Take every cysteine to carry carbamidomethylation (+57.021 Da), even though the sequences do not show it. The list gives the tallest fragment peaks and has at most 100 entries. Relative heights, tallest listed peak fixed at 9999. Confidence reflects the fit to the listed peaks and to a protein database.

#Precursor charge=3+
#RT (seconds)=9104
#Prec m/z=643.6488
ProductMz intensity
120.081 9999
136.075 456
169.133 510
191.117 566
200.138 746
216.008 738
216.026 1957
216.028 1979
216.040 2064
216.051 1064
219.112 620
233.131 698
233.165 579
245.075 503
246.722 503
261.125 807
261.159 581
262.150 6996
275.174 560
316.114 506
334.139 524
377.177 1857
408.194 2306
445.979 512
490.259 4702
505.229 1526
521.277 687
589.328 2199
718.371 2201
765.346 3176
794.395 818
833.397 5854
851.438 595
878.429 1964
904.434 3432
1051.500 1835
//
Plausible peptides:
1. M(ox)IFIEDIFADEVLDSR (confidence 99%)
Mods: oxidation on M1; Molecular formula: C86H133N19O29S; Calculated monoisotopic mass: 1927.9237 Da; Precursor mass error: +0.4 ppm; Matched intensity: 81%; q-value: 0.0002; Order taken from the database: M1-I2, E5-D6, S15-R16
Identified fragments: {"imm. F": 120.081, "internal FA-28": 191.117, "internal FA": 219.112, "a2": 233.131, "internal IF-28": 233.165, "internal ED": 245.075, "b2": 261.125, "internal IF": 261.159, "y2": 262.150, "internal ADE": 316.114, "internal FAD": 334.139, "y3": 377.177, "b3": 408.194, "y4": 490.259, "internal FIED": 505.229, "b4": 521.277, "y5": 589.328, "y6": 718.371, "b6": 765.346, "y7": 833.397, "b7": 878.429, "y8": 904.434, "y9": 1051.500}

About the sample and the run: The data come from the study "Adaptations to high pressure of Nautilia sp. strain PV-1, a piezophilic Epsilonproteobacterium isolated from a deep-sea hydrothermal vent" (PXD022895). The biological source of the sample is Nautilia sp. PV-1. The sample: strain: PV-1; material: cells; genome: NZ_CP026530. The digesting enzyme was trypsin. The mass spectrometer used for acquisition was Q Exactive HF.